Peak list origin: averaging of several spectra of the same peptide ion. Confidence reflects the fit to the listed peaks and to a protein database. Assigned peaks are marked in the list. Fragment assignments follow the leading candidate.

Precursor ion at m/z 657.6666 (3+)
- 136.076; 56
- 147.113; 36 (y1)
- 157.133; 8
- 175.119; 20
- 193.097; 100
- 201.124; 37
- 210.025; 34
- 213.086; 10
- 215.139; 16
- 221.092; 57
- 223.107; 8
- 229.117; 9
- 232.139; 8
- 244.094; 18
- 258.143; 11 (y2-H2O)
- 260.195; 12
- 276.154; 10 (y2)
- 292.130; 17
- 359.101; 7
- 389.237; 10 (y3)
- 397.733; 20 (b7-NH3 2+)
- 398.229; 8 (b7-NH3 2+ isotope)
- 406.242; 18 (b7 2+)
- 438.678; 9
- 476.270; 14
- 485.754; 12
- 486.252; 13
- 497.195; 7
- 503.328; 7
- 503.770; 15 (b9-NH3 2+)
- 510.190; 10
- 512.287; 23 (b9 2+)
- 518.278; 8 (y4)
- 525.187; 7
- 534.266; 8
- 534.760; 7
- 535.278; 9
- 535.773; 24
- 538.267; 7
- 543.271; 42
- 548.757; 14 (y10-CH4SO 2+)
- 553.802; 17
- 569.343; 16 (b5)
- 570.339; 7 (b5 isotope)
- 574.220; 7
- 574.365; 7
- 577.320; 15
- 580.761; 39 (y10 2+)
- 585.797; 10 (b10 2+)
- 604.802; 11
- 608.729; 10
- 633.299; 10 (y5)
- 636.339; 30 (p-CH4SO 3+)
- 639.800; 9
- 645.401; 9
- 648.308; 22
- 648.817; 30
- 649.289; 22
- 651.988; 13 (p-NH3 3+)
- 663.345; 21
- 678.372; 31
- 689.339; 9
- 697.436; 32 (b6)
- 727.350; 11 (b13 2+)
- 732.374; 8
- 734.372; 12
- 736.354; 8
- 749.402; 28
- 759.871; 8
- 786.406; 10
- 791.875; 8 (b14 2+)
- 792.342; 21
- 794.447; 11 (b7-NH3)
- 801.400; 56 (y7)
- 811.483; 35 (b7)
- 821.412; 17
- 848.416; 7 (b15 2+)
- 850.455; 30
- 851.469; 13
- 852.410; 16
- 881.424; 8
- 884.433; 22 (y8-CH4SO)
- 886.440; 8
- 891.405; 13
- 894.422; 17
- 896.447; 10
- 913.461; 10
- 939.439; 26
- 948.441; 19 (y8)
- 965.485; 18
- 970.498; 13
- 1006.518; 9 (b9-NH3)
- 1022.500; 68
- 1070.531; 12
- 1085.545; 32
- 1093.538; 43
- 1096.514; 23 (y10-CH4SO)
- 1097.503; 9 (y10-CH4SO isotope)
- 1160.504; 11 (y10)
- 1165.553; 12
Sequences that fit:
- RLVAEKNPDM[+15.9949]PADELEK - very high, 99%
PTMs: oxidation on M10
Elemental formula: C83H139N23O30S
Calculated monoisotopic mass: 1969.9779 Da
Explained intensity: 30%
Cleavages seen: 10 of 16
Organism: Escherichia coli

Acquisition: The biological material was derived from Escherichia coli. Fragmentation used: HCD.